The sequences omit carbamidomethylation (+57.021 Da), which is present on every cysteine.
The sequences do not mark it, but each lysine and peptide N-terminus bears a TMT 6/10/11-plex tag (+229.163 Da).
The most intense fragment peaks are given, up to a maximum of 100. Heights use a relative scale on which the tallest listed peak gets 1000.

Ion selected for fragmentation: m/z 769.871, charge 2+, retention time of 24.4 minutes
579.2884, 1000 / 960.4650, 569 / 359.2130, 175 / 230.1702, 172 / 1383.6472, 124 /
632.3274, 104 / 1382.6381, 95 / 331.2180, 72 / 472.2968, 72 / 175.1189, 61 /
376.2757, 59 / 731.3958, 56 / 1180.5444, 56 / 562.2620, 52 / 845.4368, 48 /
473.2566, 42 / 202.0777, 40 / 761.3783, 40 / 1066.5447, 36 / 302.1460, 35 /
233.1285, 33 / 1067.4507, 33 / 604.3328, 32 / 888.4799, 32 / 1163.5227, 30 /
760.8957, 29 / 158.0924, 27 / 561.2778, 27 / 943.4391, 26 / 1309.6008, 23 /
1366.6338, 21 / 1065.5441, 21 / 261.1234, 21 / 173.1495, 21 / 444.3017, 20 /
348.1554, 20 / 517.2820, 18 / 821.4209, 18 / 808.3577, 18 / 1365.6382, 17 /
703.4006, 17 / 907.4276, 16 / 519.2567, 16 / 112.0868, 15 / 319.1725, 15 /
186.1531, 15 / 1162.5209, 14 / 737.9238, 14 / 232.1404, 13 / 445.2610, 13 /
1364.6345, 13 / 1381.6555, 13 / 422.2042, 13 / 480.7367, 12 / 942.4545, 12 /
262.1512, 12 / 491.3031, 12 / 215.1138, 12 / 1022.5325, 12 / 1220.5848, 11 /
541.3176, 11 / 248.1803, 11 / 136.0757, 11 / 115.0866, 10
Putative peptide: ELCVNDPYSGR
Match probability: 90%
Bond coverage: 9 of 10; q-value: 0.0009
Peaks accounted for: imm R-NH3 = 112.09 | imm Y = 136.08 | y1-NH3 = 158.09 | y1 = 175.12 | y2-NH3 = 215.11 | intact tag = 230.17 | y2 = 232.14 | int(PY-CO) = 233.13 | int(PY) = 261.12 | y3-NH3 = 302.15 | y3 = 319.17 | a1 = 331.22 | int(PYS) = 348.16 | b1 = 359.21 | a2 = 444.30 | b2 = 472.30 | y5-H2O = 561.28 | y5-NH3 = 562.26 | y5 = 579.29 | a3 = 604.33 | b3 = 632.33 | a4 = 703.40 | b4 = 731.40 | y7 = 808.36 | b5 = 845.44 | y8 = 907.43 | b6-H2O = 942.45 | b6-NH3 = 943.44 | b6 = 960.47 | y9 = 1067.45 | y10-H2O = 1162.52 | y10-NH3 = 1163.52 | y10 = 1180.54 | b8 = 1220.58 | b10 = 1364.63 | b10 13C = 1365.64 | b10 13C2 = 1366.63

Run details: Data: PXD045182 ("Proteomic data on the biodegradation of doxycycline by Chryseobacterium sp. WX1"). Sample from Chryseobacterium sp. P567. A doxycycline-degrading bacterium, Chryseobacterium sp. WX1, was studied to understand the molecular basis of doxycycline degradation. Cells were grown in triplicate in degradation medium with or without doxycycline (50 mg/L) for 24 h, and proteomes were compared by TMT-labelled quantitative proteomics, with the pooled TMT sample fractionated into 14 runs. Sample conditions: strain: WX1; material: cells; time: 24 h; medium: doxycycline degradation medium. Proteins were digested with trypsin. Acquired on Orbitrap Exploris 480 with HCD.